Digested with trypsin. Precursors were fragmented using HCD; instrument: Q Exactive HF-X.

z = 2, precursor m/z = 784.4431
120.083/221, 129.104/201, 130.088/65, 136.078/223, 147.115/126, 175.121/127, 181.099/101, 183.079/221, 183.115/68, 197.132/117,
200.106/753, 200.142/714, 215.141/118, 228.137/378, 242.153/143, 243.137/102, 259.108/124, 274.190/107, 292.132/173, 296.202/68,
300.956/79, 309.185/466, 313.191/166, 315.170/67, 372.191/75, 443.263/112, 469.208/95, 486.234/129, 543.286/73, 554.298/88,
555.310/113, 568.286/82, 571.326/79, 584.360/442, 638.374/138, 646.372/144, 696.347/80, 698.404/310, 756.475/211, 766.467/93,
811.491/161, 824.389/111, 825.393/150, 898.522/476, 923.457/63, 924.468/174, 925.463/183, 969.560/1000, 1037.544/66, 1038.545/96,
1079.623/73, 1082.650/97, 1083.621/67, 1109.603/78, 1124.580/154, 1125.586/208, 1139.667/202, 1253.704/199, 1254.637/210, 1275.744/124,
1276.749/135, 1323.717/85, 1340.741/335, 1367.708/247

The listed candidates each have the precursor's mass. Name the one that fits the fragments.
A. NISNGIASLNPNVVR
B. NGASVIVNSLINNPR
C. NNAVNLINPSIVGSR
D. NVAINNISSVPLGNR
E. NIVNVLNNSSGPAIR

A, namely NISNGIASLNPNVVR.

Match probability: 0.99
Ions assigned: 175.12 y1, 200.14 a2, 228.14 b2, 242.15 GIA internal, 259.11 SNG internal, 274.19 y2, 313.19 NVV internal, 315.17 b3, 372.19 ISNG internal, 469.21 b5-NH3, 486.23 b5, 584.36 y5, 698.40 y6, 811.49 y7, 898.52 y8, 969.56 y9, 1082.65 y10, 1139.67 y11, 1253.70 y12, 1323.72 y13-NH3, 1340.74 y13